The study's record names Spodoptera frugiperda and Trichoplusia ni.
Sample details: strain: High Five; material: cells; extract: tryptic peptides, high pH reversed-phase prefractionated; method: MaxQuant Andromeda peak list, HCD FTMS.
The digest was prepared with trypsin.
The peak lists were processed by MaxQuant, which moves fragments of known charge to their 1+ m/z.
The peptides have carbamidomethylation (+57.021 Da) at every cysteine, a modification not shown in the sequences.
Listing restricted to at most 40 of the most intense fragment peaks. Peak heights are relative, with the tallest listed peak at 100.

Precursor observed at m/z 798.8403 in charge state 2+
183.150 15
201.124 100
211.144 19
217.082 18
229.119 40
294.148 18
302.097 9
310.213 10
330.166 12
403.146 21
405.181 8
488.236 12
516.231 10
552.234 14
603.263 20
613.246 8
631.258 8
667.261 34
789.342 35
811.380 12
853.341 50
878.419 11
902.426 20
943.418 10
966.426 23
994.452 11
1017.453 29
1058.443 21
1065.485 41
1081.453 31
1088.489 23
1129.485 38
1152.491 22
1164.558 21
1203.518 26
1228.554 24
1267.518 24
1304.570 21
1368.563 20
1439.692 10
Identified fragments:
y2+ +M(ox)K 294.15
y4+ +EE 552.23
y5+ +D 667.26
y6+ +W 853.34
y7+ +L 966.43
y8+ +D 1081.45
y9+ +A 1152.49
y10+ +D 1267.52
y11+ +T 1368.56
b2+ +DL 229.12
b3+ +T 330.17
b5+ +DA 516.23
b6+ +D 631.26
y3-H2O+ 405.18
y6-CH4SO+ 789.34
y7-CH4SO+ 902.43
y8-CH4SO+ 1017.45
y9-CH4SO+ 1088.49
y10-CH4SO+ 1203.52
y11-CH4SO+ 1304.57
b6-H2O+ 613.25
a2+ 201.12
a5+ 488.24
a6+ 603.26
internal TD 217.08
internal DAD 302.10
internal TDAD 403.15
ID: DLTDADLWDEEM(ox)K
Probability: 0.99
PTMs: oxidation on M12
Matched intensity: 73%
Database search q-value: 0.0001
Protein: Ribonucleoside-diphosphate reductase (LOC113497121, A0A7E5VVK6)
Species: Trichoplusia ni
Neutral mass: 1595.666 Da
Order taken from the database: D1-L2, M12-K13